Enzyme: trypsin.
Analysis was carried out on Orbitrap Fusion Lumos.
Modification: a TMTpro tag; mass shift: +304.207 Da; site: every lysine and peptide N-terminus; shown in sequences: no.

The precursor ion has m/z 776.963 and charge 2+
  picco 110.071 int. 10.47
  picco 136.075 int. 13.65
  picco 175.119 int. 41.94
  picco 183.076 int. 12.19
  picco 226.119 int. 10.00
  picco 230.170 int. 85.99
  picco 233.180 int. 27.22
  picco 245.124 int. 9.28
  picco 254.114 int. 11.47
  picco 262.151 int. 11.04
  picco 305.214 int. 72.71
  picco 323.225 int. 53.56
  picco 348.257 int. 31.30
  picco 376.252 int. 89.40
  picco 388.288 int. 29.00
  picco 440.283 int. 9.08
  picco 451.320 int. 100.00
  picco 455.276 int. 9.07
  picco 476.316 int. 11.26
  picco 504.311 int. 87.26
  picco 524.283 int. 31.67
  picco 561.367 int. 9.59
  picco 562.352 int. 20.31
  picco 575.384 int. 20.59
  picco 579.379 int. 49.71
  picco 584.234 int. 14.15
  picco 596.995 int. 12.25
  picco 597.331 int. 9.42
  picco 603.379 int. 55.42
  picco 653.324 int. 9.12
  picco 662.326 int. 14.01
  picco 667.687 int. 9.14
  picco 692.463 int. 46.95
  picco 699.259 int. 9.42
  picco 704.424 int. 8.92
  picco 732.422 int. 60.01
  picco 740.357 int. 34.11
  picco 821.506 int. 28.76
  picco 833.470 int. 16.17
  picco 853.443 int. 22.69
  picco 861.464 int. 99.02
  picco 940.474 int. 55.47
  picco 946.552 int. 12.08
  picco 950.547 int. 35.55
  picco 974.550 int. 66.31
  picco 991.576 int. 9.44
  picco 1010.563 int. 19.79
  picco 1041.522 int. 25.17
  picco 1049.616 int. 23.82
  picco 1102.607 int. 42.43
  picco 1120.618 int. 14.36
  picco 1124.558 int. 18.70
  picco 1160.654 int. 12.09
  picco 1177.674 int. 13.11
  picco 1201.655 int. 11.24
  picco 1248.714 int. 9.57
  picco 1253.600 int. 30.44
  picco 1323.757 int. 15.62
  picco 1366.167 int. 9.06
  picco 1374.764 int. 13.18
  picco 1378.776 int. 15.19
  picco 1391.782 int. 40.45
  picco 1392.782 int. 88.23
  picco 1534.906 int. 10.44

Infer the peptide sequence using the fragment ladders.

A precursor at m/z 776.963 with charge 2+ means a neutral mass of 1551.911 Da.

y ladder (C-terminus first), start = water + proton (19.018):
y1 451.320: +432.302 = K(+304.21)
y2 579.379: +128.059 = Q
y3 692.463: +113.084 = L/I
y4 821.506: +129.043 = E
y5 950.547: +129.041 = E
y6 1049.616: +99.069 = V
y7 1177.674: +128.058 = Q
Step from the final y ion to the whole peptide (MH+): 375.24 = A with the terminal +304.21

The b ions, taken from the N-terminus, build up from a proton (1.007):
b1 376.252: +375.245 = A with the terminal +304.21
b2 504.311: +128.059 = Q
b3 603.379: +99.068 = V
b4 732.422: +129.043 = E
b5 861.464: +129.042 = E
b6 974.550: +113.086 = L/I
b7 1102.607: +128.057 = Q
From the final b ion to the whole peptide (MH+ minus water): 432.30 = K(+304.21)

Matched peptide: AQVEELQK. Calculated mass: 1551.912 Da. The steps do not tell L from I, so the letters chosen there are not shown by the ladders.

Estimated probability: 99%
Matched peaks:
y1: 451.320
y2: 579.379
y3: 692.463
y4: 821.506
y5: 950.547
y6: 1049.616
y7: 1177.674
b1: 376.252
b2: 504.311
b3: 603.379
b4: 732.422
b5: 861.464
b6: 974.550
b7: 1102.607
y2-H2O: 561.367
y2-NH3: 562.352
y7-NH3: 1160.654
a1: 348.257
a2: 476.316
a3: 575.384
a4: 704.424
a5: 833.470
a6: 946.552
whole tag: 305.214